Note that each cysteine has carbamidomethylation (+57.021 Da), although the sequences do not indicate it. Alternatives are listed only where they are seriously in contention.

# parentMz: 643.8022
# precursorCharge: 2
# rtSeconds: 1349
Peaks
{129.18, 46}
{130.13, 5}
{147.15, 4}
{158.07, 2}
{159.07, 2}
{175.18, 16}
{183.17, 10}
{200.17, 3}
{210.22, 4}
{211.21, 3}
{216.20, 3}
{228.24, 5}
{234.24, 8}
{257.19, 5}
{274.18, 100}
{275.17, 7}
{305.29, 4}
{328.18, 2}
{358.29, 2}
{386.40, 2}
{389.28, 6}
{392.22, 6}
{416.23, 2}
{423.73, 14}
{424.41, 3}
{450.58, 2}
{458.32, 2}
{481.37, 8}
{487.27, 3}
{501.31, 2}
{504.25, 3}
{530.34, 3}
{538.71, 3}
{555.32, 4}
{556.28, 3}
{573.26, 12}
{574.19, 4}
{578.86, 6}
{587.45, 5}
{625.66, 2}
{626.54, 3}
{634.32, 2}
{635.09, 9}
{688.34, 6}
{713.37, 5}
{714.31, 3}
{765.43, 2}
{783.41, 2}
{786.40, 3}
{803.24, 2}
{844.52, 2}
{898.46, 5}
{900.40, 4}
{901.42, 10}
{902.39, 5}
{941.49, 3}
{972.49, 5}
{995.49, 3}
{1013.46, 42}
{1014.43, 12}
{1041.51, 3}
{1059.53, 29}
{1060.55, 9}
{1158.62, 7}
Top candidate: LPDDARDDDVR, confident, 99%
Chemical formula: C51H83N17O22; Theoretical neutral mass: 1285.5899 Da; Precursor error: -0.0 ppm; Share of listed intensity explained: 57%; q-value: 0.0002
What each peak is: 158.07 [y1-NH3], 175.18 [y1], 183.17 [a2], 211.21 [b2], 257.19 [y2-NH3], 274.18 [y2], 389.28 [y3], 423.73 [y7 2+], 481.37 [y8 2+], 487.27 [y4-NH3], 504.25 [y4], 587.45 [y10 2+], 635.09 [precursor-H2O 2+], 765.43 [b7-H2O], 783.41 [b7], 898.46 [b8], 995.49 [b9-H2O], 1013.46 [b9], 1014.43 [b9 isotope], 1059.53 [y9-NH3], 1060.55 [y9-NH3 isotope]

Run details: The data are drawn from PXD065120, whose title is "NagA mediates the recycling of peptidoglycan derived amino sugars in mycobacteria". The biological material was derived from Mycolicibacterium smegmatis. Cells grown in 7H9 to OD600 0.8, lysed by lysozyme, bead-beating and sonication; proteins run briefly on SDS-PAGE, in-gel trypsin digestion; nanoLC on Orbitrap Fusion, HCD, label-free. Sample conditions: material: whole cells; medium: Middlebrook 7H9; time: mid-exponential phase (OD600 0.8); genotype: wild type. enzyme=trypsin. Run on Orbitrap Fusion. MS2 resolution: low (0.5 m/z tolerance).